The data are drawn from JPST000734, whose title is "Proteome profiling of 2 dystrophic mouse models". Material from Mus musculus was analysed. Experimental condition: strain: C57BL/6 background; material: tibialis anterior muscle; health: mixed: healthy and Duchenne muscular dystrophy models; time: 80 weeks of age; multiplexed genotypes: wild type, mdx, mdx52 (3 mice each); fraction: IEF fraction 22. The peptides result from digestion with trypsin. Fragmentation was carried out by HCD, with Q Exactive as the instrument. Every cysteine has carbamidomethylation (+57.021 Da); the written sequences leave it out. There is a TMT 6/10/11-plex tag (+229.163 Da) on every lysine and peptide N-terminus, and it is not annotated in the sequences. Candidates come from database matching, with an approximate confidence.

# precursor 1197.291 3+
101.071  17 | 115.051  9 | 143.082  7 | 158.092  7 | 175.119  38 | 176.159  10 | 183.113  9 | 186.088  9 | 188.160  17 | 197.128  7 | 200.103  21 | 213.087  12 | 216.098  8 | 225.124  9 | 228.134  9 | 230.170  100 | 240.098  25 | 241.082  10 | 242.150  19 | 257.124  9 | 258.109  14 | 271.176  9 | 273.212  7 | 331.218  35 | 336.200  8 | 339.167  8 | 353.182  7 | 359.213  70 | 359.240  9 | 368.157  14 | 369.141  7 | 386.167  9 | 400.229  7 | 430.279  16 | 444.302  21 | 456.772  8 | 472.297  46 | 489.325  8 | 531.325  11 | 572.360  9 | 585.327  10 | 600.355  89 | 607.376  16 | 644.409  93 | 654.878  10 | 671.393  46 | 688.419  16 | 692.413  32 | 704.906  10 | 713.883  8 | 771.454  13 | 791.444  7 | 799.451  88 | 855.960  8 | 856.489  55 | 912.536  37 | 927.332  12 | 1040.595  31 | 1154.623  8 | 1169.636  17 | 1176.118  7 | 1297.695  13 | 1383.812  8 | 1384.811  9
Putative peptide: ELQAQLQEQQVQVEM(+15.99)DM(+15.99)SKPDLTAALR
P(correct): 99%
Formula: C146[13C]8H259N39[15N]2O52S2 | Calculated mass: 3588.8533 Da | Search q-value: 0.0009 | Organism: Mus musculus | Neutral mass: 3588.851 Da | Residues the ladder does not order: Q10-S18, P20-D21, A25-L26
Peak assignments: 101.071 (Q immonium), 143.082 (internal-AA), 158.092 (y(1)-NH3+), 175.119 (y(1)+), 200.103 (internal-QA), 213.087 (internal-PD), 228.134 (internal-QV), 230.170 (whole tag), 240.098 (internal-QE-H2O), 242.150 (internal-LQ), 257.124 (internal-QQ), 258.109 (internal-QE), 271.176 (y(2)-NH3+), 331.218 (a(1)+), 359.213 (b(1)+), 359.240 (y(3)+), 368.157 (internal-QEQ-H2O), 386.167 (internal-QEQ), 430.279 (y(4)+), 444.302 (a(2)+), 472.297 (b(2)+), 531.325 (y(5)+), 572.360 (a(3)+), 600.355 (b(3)+), 607.376 (y(9)++), 644.409 (y(6)+), 671.393 (b(4)+), 771.454 (a(5)+), 799.451 (b(5)+), 856.489 (y(8)+), 912.536 (b(6)+), 1040.595 (b(7)+), 1169.636 (b(8)+), 1297.695 (b(9)+), 1383.812 (y(11)-CH4SO+), 1384.811 (y(11)-CH4SO+ M+1)